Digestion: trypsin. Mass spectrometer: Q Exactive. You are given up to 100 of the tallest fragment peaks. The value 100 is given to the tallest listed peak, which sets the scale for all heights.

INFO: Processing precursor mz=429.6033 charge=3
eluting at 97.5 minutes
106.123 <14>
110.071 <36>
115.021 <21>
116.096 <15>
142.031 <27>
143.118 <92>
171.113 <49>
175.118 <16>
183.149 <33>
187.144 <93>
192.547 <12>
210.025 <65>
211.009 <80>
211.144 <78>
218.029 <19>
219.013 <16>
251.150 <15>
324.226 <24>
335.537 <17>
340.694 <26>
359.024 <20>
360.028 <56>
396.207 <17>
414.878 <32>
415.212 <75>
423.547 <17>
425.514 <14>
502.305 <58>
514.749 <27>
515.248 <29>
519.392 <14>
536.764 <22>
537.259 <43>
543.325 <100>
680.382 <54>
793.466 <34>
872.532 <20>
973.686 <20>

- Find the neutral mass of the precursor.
  1285.788 Da; that is (m/z − 1.00728) times 3.

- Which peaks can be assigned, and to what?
  110.071 is imm H | 143.118 is a2 | 171.113 is b2 | 175.118 is y1 | 324.226 is internal LPL | 340.694 is y6 2+ | 502.305 is y9 2+ | 543.325 is y5 | 680.382 is y6 | 793.466 is y7

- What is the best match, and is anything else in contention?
  VALPLIHPALSR (prob. 0.99)

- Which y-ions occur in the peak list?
  y1, y5, y6, y7 and y9.

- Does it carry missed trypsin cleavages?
  Zero.